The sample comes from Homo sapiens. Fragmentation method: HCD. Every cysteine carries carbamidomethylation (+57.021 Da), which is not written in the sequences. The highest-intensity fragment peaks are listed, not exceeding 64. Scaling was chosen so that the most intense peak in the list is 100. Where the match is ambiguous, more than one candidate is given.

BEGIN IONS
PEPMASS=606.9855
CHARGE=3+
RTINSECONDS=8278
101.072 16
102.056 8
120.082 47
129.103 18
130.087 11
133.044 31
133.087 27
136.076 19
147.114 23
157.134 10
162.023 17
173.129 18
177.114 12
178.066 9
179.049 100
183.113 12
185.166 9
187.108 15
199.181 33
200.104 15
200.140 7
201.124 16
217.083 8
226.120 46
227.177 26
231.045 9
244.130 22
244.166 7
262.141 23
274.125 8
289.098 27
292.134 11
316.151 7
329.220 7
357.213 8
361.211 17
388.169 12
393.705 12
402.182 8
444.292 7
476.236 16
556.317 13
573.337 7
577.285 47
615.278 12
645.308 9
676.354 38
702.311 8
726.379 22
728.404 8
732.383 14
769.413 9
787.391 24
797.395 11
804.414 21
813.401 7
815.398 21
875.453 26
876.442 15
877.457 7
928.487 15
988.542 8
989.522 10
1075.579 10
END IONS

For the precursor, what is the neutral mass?
Multiplying (m/z − 1.00728) by 3 gives a neutral mass of 1817.935 Da.

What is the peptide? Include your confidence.
- GSVICQVSLAQVTDVDK: almost certain

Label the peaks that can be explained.
101.072: Imm-Q
129.103: y1-H2O
130.087: y1-NH3
133.044: Imm-C(cam)
147.114: y1
226.120: b3-H2O
244.130: b3
262.141: y2
316.151: int(VTD)
329.220: a4
357.213: b4
361.211: y3
388.169: int(CQV)
393.705: y7-H2O^2+
402.182: int(ICQ)
476.236: y4
577.285: y5
645.308: b6
676.354: y6
787.391: y7-NH3
804.414: y7
813.401: b8-H2O
875.453: y8
988.542: y9
1075.579: y10

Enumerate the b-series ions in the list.
b3, b4 and b6.

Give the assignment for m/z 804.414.
Peak m/z 804.414 -> y7: the last 7 residues (QVTDVDK), charge 1+.